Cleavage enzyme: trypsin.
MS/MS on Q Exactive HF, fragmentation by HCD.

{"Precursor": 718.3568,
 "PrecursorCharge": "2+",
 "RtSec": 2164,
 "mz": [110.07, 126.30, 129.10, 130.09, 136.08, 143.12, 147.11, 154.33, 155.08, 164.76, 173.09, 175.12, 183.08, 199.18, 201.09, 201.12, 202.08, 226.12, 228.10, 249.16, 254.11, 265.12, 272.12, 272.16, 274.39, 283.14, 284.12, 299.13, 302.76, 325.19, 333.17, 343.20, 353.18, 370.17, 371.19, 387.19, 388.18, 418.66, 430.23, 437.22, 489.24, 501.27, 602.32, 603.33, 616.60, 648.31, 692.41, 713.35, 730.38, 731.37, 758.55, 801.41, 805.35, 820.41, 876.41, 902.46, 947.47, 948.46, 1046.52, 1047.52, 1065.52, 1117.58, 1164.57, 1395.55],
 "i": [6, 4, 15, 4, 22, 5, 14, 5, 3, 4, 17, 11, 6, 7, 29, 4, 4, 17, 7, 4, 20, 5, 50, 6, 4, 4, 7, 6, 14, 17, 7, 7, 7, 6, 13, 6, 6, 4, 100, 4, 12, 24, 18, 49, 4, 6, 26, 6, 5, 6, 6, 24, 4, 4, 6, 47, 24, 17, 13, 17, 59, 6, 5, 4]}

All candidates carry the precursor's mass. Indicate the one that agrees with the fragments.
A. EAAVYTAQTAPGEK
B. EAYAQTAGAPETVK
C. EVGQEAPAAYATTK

Candidate A. b and y ions with a match: 13 for A, 3 for B and 1 for C.

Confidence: 99%
Annotation:
147.11,y(1)
333.17,y(3)
430.23,y(4)
501.27,y(5)
602.32,y(6)
730.38,y(7)
801.41,y(8)
902.46,y(9)
1065.52,y(10)
1164.57,y(11)
201.09,b(2)
272.12,b(3)
371.19,b(4)
129.10,y(1)-H2O
130.09,y(1)-NH3
713.35,y(7)-NH3
1047.52,y(10)-H2O
183.08,b(2)-H2O
254.11,b(3)-H2O
353.18,b(4)-H2O
173.09,a(2)
343.20,a(4)
155.08,int(PG)
226.12,int(APG)
265.12,int(YT)
284.12,int(PGE)
136.08,Imm-Y